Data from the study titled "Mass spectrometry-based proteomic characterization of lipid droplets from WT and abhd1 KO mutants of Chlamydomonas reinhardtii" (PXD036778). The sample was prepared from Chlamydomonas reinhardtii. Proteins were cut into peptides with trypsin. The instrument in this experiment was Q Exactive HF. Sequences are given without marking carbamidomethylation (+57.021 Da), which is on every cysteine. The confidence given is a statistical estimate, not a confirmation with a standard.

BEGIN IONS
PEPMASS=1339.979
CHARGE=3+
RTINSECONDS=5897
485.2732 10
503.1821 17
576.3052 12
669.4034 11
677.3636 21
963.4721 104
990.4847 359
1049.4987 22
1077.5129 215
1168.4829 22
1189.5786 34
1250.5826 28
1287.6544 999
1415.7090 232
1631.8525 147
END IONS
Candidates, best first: {"SLVNALAPKPEPVEGEPEPM[+15.9949]EEDGAGAPLSPSETSATAAR": "about even, 60%"}
Marked peaks: 485.2732 is b5, 503.1821 is int EPM[+15.9949]E, 576.3052 is y6, 669.4034 is b7, 677.3636 is y7, 990.4847 is y10, 1077.5129 is y11, 1287.6544 is y13, 1415.7090 is y15, 1631.8525 is b16